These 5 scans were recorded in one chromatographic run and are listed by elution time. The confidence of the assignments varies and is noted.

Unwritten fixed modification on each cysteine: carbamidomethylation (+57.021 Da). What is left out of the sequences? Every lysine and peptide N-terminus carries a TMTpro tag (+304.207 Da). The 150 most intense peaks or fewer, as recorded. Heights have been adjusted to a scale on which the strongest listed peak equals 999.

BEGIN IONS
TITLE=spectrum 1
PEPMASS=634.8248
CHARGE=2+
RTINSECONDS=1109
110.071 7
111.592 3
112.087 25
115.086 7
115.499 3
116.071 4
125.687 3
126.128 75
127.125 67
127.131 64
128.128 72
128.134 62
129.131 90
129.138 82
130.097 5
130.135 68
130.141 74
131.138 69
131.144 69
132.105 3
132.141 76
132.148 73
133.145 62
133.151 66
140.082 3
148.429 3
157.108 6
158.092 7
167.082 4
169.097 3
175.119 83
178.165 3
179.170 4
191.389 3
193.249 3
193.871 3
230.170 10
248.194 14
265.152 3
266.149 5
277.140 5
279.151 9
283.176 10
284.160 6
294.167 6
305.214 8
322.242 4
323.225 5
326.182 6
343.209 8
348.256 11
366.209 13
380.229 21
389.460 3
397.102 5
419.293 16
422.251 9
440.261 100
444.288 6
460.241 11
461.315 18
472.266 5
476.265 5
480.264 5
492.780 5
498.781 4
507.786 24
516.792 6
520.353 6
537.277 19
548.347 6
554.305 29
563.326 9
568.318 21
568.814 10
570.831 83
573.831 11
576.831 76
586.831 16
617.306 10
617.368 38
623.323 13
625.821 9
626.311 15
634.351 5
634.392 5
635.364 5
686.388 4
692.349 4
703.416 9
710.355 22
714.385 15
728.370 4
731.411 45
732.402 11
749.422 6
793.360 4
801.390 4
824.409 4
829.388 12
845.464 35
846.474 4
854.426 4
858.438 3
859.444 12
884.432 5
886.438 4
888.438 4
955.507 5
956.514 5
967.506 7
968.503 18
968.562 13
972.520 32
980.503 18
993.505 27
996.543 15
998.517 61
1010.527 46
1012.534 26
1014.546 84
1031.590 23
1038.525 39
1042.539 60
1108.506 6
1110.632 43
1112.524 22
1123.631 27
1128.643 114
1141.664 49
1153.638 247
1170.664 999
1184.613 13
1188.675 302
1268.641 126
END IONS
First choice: RSS(ph)NPPAR
Probability correct: 75%
Could also be: RS(ph)SNPPAR (confidence 15%)
Protein: Eukaryotic translation initiation factor 4B (Eif4b, Q5RKG9)
Fragment annotation for the leading candidate:
Imm-R-NH3 112.09
tag reporter 126.13
tag reporter 127.13
tag reporter 127.13
tag reporter 128.13
tag reporter 128.13
tag reporter 129.13
tag reporter 129.14
tag reporter 130.14
tag reporter 130.14
tag reporter 131.14
tag reporter 131.14
tag reporter 132.14
tag reporter 132.15
tag reporter 133.15
tag reporter 133.15
y1-H2O 157.11
y1-NH3 158.09
y1 175.12
whole tag 305.21
y3-NH3 326.18
y3 343.21
b4-H3PO4++ 366.21
y4-H2O 422.25
y4 440.26
b1 461.32
b7-H3PO4++ 498.78
a2 520.35
y5-NH3 537.28
b2 548.35
y5 554.31
b3-H3PO4 617.37
y6-H3PO4 623.32
precursor-H2O++ 625.82
precursor-NH3++ 626.31
y7-H3PO4 710.36
b4-H3PO4 731.41
a4 801.39
b4 829.39
precursor 1268.64

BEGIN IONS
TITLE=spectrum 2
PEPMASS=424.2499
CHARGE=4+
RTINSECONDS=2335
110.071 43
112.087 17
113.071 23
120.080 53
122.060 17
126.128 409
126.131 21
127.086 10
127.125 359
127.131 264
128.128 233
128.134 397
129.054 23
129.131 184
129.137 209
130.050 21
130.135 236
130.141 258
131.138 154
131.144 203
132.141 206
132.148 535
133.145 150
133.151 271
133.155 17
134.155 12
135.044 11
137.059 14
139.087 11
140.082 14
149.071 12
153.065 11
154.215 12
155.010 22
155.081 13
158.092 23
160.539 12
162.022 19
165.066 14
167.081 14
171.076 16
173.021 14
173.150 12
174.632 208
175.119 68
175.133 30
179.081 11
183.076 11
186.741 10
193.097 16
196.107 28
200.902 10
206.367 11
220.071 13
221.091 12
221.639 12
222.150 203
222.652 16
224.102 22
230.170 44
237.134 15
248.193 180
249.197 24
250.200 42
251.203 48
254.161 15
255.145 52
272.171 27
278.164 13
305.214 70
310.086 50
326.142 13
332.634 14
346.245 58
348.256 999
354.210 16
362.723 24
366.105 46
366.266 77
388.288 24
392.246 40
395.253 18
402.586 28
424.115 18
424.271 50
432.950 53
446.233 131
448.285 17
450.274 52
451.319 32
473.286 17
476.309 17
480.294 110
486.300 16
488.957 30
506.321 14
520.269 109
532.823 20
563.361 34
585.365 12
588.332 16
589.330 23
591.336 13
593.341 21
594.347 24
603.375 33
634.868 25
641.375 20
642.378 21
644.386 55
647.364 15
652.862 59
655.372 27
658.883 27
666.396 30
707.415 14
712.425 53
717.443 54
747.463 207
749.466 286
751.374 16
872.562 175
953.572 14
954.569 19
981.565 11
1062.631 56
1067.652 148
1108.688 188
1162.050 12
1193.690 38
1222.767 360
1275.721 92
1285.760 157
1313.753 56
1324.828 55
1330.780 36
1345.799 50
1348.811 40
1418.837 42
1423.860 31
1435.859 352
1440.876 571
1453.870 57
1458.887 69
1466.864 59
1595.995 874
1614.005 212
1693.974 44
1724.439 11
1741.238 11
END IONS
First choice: S(ph)PPRPAKPR
Probability correct: 90%
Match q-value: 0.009; Protein: Myelin-associated oligodendrocyte basic protein (Mobp, Q63327)
Fragment annotation:
Imm-R-NH3 112.09
tag reporter 126.13
tag reporter 126.13
tag reporter 127.13
tag reporter 127.13
tag reporter 128.13
tag reporter 128.13
tag reporter 129.13
tag reporter 129.14
tag reporter 130.14
tag reporter 130.14
tag reporter 131.14
tag reporter 131.14
tag reporter 132.14
tag reporter 132.15
tag reporter 133.15
tag reporter 133.15
tag reporter 133.16
tag reporter 134.16
y1-NH3 158.09
y1 175.12
y2-H2O 254.16
y2-NH3 255.15
y2 272.17
whole tag 305.21
b4-H3PO4++ 362.72
y6-NH3++ 506.32
y7++ 563.36
y8-NH3++ 603.38
y5 872.56
y7-NH3 1108.69
y8 1222.77
b7-H3PO4 1324.83
precursor 1693.97

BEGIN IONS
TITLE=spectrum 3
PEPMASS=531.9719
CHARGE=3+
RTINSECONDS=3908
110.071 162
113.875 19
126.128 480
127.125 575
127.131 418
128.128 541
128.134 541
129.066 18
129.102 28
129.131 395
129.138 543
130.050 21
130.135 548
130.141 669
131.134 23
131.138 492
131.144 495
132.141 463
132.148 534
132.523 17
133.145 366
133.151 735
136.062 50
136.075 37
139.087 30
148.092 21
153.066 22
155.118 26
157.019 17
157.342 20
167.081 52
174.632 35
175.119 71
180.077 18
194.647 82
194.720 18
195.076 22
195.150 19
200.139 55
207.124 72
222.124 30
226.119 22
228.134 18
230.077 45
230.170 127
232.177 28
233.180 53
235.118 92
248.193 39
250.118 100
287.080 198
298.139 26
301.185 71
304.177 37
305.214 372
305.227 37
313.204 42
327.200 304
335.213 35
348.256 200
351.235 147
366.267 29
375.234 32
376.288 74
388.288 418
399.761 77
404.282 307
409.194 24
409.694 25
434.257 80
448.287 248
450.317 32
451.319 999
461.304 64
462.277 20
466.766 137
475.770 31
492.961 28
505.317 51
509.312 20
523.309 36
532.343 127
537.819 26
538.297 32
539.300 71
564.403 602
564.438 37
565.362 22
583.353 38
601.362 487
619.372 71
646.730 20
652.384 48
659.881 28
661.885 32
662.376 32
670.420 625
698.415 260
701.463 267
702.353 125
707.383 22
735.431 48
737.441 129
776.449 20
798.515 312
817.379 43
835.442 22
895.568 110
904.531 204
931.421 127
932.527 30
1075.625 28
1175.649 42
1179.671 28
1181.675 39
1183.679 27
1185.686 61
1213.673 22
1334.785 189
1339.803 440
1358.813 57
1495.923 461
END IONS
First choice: VQS(ph)PPHLK
Probability correct: 99%
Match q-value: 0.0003; Protein: Whirlin (Whrn, Q810W9)
Fragment annotation:
Imm-H 110.07
tag reporter 126.13
tag reporter 127.13
tag reporter 127.13
tag reporter 128.13
tag reporter 128.13
tag reporter 129.13
tag reporter 129.14
tag reporter 130.14
tag reporter 130.14
tag reporter 131.13
tag reporter 131.14
tag reporter 131.14
tag reporter 132.14
tag reporter 132.15
tag reporter 133.15
tag reporter 133.15
whole tag 305.21
y3++ 351.24
a1 376.29
y4++ 399.76
b1 404.28
y5++ 448.29
y1 451.32
b6-H3PO4++ 466.77
b7-H3PO4++ 523.31
y2 564.40
b3-H3PO4 601.36
b4-H3PO4 698.42
y3 701.46
y4 798.52
y5 895.57
b6-H3PO4 932.53

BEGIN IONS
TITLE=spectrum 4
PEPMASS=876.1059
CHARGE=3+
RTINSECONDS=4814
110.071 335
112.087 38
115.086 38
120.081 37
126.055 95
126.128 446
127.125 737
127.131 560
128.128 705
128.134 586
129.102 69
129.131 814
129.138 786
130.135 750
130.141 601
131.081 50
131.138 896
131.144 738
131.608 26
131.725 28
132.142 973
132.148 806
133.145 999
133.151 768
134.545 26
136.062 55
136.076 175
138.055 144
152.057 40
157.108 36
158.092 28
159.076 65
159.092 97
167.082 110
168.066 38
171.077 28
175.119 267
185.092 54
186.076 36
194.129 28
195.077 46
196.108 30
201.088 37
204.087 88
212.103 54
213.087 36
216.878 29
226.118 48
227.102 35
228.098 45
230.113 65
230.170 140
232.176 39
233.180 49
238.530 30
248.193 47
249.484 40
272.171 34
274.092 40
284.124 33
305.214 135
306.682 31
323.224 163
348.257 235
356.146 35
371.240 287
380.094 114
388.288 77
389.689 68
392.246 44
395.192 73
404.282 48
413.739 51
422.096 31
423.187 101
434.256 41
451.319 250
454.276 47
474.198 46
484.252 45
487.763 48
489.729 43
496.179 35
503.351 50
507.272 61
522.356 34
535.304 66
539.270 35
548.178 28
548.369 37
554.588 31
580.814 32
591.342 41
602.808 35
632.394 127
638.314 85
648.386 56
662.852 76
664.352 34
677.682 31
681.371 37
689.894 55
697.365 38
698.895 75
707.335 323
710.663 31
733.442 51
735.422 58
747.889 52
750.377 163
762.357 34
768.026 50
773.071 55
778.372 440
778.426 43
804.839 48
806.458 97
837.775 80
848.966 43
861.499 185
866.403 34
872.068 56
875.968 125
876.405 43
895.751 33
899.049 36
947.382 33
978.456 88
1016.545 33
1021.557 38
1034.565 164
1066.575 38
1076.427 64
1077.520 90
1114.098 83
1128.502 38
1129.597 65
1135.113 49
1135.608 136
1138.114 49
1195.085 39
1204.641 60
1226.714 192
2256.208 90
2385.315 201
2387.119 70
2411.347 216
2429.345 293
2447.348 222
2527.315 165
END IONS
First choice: ETISAIDTS(ph)PKENT(ph)PVR
Probability correct: 95%
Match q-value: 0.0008
Fragment annotation:
Imm-R-NH3 112.09
tag reporter 126.13
tag reporter 127.13
tag reporter 127.13
tag reporter 128.13
tag reporter 128.13
tag reporter 129.13
tag reporter 129.14
tag reporter 130.14
tag reporter 130.14
tag reporter 131.14
tag reporter 131.14
tag reporter 132.14
tag reporter 132.15
tag reporter 133.15
tag reporter 133.15
y1-H2O 157.11
y1-NH3 158.09
y1 175.12
whole tag 305.21
y3 371.24
b1 434.26
y4-H3PO4 454.28
b2 535.30
b3 648.39
y8++ 662.85
y6-H3PO4 697.37
b4 735.42
y10-H3PO4++ 747.89
b5 806.46
b7-H2O 1016.55
b7 1034.57
b8 1135.61
b9-H3PO4 1204.64
y8-H3PO4 1226.71

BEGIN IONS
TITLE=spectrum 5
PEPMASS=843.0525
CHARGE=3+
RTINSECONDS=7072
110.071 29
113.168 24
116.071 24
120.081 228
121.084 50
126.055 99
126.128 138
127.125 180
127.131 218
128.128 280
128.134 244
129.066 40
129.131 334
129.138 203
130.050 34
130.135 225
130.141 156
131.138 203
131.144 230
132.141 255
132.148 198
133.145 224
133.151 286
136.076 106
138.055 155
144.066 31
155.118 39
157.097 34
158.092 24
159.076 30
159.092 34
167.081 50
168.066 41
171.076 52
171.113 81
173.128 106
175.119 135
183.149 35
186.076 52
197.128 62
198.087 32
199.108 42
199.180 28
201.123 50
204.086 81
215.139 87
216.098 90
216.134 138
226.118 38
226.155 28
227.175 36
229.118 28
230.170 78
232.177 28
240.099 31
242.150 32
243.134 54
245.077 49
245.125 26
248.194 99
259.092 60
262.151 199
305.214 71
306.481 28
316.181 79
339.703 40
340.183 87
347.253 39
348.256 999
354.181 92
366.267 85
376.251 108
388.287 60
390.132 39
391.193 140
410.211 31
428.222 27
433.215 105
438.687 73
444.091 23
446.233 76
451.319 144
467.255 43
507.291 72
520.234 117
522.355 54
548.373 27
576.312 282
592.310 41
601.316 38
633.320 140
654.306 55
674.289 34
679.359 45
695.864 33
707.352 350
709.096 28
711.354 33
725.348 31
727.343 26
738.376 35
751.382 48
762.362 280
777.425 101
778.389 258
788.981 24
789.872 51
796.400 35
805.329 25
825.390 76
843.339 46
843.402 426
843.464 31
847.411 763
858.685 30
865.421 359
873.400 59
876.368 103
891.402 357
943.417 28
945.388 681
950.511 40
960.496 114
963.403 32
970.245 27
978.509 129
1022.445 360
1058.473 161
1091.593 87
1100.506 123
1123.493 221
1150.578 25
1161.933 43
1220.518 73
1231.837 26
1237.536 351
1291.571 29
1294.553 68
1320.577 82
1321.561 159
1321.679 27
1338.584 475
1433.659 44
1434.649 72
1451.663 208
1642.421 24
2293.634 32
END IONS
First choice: AMS(ph)MASILTNTMEELEESR
Probability correct: 99%
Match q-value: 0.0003
Fragment annotation:
tag reporter 126.13
tag reporter 127.13
tag reporter 127.13
tag reporter 128.13
tag reporter 128.13
tag reporter 129.13
tag reporter 129.14
tag reporter 130.14
tag reporter 130.14
tag reporter 131.14
tag reporter 131.14
tag reporter 132.14
tag reporter 132.15
tag reporter 133.15
tag reporter 133.15
y1-NH3 158.09
internal-AS 159.08
internal-SI-CO 173.13
y1 175.12
internal-LT-H2O 197.13
internal-TN-H2O 198.09
internal-IL-CO 199.18
internal-SI 201.12
internal-LT 215.14
internal-TN 216.10
internal-IL 227.18
internal-EL 243.13
y2-NH3 245.13
internal-EE 259.09
y2 262.15
whole tag 305.21
a1 348.26
b1 376.25
internal-MEE 390.13
y3 391.19
b2 507.29
y4 520.23
b3-H3PO4 576.31
y5 633.32
b3 674.29
b4-H3PO4 707.35
y6 762.36
b5-H3PO4 778.39
b4 805.33
b6-H3PO4 865.42
y7-H2O 873.40
b5 876.37
y7 891.40
b6-H2O 945.39
b6 963.40
b7-H3PO4 978.51
y8 1022.45
b7-H2O 1058.47
b8-H3PO4 1091.59
y9 1123.49
y10-NH3 1220.52
y10 1237.54
y11-H2O 1320.58
y11-NH3 1321.56
y11 1338.58
y12-H2O 1433.66
y12-NH3 1434.65
y12 1451.66

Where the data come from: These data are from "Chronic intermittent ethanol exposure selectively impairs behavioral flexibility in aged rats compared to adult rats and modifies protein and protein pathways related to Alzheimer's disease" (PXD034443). The sample derives from Rattus norvegicus. Sample details: material: hippocampus; time: aged (70 weeks old at start); extract: phosphopeptide enrichment; tmt mix: ethanol gavage and water gavage rats; fraction: 5. The protease here was trypsin. Acquired on Q Exactive HF.